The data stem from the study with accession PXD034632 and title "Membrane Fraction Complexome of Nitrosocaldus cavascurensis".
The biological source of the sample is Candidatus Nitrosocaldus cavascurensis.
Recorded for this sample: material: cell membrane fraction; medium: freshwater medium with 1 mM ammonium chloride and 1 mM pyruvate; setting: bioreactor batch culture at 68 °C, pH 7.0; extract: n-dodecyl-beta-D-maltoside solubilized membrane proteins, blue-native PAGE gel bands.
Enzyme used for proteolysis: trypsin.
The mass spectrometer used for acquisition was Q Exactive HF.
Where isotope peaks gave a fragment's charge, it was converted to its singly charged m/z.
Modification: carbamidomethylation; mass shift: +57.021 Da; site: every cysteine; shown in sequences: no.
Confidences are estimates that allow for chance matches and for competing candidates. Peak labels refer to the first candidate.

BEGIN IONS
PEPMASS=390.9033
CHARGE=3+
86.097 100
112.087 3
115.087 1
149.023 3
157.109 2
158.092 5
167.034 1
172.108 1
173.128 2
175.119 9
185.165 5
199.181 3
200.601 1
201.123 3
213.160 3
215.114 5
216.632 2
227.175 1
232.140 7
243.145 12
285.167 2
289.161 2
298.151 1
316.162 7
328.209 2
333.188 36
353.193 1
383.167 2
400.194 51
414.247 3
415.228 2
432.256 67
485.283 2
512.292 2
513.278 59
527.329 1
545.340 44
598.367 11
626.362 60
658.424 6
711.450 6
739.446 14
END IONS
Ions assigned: imm. L/I (86.10), y4 (432.26), b5 (626.36), b4 (513.28), b3 (400.19), y5 (545.34), y3 (333.19), b6 (739.45), a5 (598.37), y1 (175.12), y3-NH3 (316.16), y2 (232.14), y6 (658.42), a6 (711.45), y1-NH3 (158.09), int(IV-CO) (185.17), y2-NH3 (215.11), y4-H2O (414.25), int(IV) (213.16), int(IL-CO) (199.18), int(VT) (201.12), imm. R-NH3 (112.09), b2 (285.17), a4 (485.28), y4(2+) (216.63), b3-NH3 (383.17), y4-NH3 (415.23), y1-H2O (157.11), int(VT-CO) (173.13), int(IL) (227.18), y5-H2O (527.33), b3(2+) (200.60)
ID: RQDILIVTGR (confident)
Modified residues: none | Formula: C50H91N17O15 | Monoisotopic mass: 1169.6881 Da | Error: +0.0 ppm | Matched intensity: 95% | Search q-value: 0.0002 | Source protein: Ammonia monooxygenase subunit B (amoB, A0A2I7UGI0) | Protein positions: 80-89 | Protein's organism: Candidatus Nitrosocaldus | Neutral mass: 1169.688 Da | Order not fixed by the main ion series: R1-Q2